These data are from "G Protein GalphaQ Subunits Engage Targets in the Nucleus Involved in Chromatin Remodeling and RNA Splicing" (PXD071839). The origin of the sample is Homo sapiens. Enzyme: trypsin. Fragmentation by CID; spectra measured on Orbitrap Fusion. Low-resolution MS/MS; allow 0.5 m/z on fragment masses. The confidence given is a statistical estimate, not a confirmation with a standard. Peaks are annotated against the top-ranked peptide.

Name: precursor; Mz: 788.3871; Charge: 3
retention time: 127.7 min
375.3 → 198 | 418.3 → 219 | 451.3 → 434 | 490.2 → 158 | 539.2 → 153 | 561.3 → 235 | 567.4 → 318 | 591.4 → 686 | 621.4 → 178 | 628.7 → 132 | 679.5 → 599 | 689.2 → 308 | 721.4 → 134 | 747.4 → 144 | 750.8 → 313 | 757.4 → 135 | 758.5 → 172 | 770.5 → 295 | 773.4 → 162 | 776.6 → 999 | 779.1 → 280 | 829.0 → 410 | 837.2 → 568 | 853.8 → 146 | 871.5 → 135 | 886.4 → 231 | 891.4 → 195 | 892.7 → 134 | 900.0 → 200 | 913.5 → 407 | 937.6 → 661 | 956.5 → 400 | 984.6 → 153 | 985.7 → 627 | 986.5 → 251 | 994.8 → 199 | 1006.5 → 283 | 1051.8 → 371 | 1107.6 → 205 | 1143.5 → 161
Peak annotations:
mz,ion
375.3,y3
490.2,y4
561.3,y5
689.2,y6
891.4,y8
1006.5,y9
1107.6,y10
567.4,b2
721.4,b4
1143.5,b8
628.7,b9(2+)
679.5,b10(2+)
937.6,b15(2+)
994.8,b16(2+)
1051.8,b17(2+)
773.4,y7-NH3
829.0,b13-H2O(2+)
539.2,a2
Best hit: [TMTpro]-DFPGSGYDLTDTTQADLSR (prob. 0.99)
Mods: a TMTpro tag on the N-terminus
Calculated mass: 2362.1249 Da
Mass error: +6.1 ppm
Share of listed intensity explained: 41%
Bonds covered: 11 of 18
Residues whose order the peaks leave open: D1-F2, P3-G4, S5-D8, S18-R19